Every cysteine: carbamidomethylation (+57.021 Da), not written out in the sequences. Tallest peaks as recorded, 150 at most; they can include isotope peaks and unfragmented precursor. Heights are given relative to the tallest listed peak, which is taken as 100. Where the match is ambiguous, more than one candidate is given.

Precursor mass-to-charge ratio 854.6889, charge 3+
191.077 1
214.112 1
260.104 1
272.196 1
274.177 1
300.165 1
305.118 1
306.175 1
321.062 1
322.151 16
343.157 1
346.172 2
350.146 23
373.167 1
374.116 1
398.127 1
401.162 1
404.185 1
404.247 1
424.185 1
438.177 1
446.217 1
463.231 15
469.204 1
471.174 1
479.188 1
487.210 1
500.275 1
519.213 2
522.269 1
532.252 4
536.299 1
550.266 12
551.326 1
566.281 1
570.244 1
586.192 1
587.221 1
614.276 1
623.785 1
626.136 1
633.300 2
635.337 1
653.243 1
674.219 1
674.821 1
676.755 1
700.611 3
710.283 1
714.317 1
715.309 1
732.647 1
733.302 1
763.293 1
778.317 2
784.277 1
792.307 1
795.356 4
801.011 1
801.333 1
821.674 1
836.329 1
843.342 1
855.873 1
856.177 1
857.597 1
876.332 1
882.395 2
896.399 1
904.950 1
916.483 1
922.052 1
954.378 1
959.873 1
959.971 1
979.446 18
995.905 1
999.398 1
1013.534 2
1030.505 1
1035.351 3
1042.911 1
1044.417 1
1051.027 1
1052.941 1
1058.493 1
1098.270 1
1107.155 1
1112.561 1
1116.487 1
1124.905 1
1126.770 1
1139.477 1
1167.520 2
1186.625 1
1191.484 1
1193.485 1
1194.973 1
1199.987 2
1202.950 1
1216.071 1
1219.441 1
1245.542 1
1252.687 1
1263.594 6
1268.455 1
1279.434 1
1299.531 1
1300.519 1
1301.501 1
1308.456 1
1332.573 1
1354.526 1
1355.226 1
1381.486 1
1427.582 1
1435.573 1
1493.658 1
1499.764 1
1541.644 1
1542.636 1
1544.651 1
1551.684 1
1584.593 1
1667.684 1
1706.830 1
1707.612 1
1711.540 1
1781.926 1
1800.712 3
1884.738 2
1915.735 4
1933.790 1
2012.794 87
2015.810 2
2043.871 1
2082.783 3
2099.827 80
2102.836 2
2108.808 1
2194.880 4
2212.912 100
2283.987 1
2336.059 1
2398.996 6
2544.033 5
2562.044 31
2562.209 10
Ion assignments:
404.185 y_3 +NDR
519.213 y_4 +D
795.356 y_6 +YL
882.395 y_7 +S
979.446 y_8 +P
1139.477 y_9 +C
570.244 y_9²⁺
1299.531 y_10 +C
1427.582 y_11 +K
714.317 y_11²⁺
836.329 y_13²⁺ +ED
1800.712 y_14 +E
1915.735 y_15 +D
2012.794 y_16 +P
2099.827 y_17 +S
700.611 y_17³⁺
2212.912 y_18 +L
2398.996 y_19 +W
1199.987 y_19²⁺
350.146 b_2 +YW
463.231 b_3 +L
550.266 b_4 +S
792.307 b_12²⁺
2043.871 b_16
763.293 y_12-NH3²⁺
2082.783 y_17-NH3
2194.880 y_18-H2O
1191.484 y_19-NH3²⁺
532.252 b_4-H2O
1245.542 b_10-H2O
322.151 a_2
522.269 a_4
2562.044 precursor
374.116 internal DEE
471.174 internal PDEE
Proposed sequence: YWLSPDEEDKCCPSYLDNDR [99%]
PTMs: only the fixed ones | Molecular formula: C109H156N28O40S2 | Mass error: -1.0 ppm | Explained intensity: 80% | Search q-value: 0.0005 | Protein match: Sperm microtubule inner protein 6 (SPMIP6, Q2MH31) | Protein's organism: Mus musculus | Neutral mass: 2561.045 Da | Order not fixed by the main ion series: E8-D9, Y15-L16, N18-R20

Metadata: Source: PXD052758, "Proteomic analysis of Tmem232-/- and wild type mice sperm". The sample was obtained from Mus musculus. The sample: material: sperm from caudal epididymis; time: 8 weeks old; multiplexed genotypes: Tmem232 knockout and wild type. Proteolytic enzyme: trypsin. These spectra were measured on timsTOF Pro. The peak lists were processed by MaxQuant, which moves fragments of known charge to their 1+ m/z.